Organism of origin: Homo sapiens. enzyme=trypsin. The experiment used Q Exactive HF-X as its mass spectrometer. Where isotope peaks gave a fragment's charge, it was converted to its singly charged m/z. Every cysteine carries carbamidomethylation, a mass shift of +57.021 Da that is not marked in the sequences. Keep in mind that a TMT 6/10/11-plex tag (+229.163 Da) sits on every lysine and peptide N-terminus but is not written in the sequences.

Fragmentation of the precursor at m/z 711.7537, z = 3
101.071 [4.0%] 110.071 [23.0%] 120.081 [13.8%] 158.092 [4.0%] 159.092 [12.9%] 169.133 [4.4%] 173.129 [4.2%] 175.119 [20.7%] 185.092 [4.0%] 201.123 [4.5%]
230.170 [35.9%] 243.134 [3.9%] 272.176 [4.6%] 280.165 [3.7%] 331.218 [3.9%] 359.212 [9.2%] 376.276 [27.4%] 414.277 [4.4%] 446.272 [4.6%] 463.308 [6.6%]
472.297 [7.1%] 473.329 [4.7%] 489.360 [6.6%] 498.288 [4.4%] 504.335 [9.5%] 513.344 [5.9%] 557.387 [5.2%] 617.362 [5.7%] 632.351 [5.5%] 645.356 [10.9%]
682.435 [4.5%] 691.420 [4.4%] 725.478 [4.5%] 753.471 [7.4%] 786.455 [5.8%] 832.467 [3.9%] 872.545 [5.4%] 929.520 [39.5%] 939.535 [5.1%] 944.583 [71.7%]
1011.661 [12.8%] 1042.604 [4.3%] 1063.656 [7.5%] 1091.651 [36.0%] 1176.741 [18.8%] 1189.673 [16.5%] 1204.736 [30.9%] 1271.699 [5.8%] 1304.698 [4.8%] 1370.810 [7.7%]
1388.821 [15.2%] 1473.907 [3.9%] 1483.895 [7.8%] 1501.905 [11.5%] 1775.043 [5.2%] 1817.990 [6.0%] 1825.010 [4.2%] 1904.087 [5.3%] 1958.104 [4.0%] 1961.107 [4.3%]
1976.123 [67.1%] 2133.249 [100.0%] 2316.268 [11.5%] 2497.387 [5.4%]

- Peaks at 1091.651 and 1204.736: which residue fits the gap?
  The two peaks differ by 113.085; this matches leucine or isoleucine (L/I), residue mass 113.084.

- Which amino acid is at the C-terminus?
  Arginine, symbol R.

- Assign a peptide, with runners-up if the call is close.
  ELKDFLPSLWASIR
Confidence: very strong

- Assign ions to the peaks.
  120.081: Imm-F | 158.092: y1-NH3 | 159.092: Imm-W | 173.129: internal SL-CO | 175.119: y1 | 185.092: internal PS | 201.123: internal SL | 230.170: whole tag | 331.218: a1 | 359.212: b1 | 446.272: y4 | 472.297: b2 | 632.351: y5 | 832.467: y7 | 929.520: y8 | 944.583: b4 | 1042.604: y9 | 1063.656: a5 | 1091.651: b5 | 1176.741: a6 | 1189.673: y10 | 1204.736: b6 | 1304.698: y11 | 1370.810: b8-H2O | 1388.821: b8 | 1473.907: a9 | 1483.895: b9-H2O | 1501.905: b9 | 1775.043: y13 | 2133.249: parent

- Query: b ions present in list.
  b1, b2, b4, b5, b6, b8 and b9.